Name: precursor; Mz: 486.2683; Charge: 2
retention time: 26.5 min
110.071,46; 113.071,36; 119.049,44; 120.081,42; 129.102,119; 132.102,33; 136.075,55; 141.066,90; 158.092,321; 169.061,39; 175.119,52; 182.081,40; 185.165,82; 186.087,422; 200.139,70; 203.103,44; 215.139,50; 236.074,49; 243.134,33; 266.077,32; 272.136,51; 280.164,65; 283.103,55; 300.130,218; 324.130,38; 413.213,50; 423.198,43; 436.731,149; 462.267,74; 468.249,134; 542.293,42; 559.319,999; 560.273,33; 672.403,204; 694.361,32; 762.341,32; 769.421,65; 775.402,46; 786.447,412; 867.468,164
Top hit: NANLPSSLR (prob. 0.99)
Chemical formula: C40H70N14O14; Calculated mass: 970.5196 Da; Bond coverage: 5 of 8; Residues the ladder does not order: N1-A2, S6-L8
Fragment matches: 175.119: y1, 462.267: y4, 559.319: y5, 280.164: y5²⁺, 672.403: y6, 786.447: y7, 186.087: b2, 300.130: b3, 413.213: b4, 542.293: y5-NH3, 769.421: y7-NH3, 169.061: b2-NH3, 283.103: b3-NH3, 158.092: a2, 272.136: a3

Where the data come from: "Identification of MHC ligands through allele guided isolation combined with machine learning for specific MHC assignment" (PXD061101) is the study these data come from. Species sampled: Homo sapiens. Sample details: strain: LP-1; material: cell line MHC class I immunopeptides; extract: 35% acetonitrile C18 elution. Data were acquired on peptides that had not been treated with a protease. Setup: Q Exactive, HCD.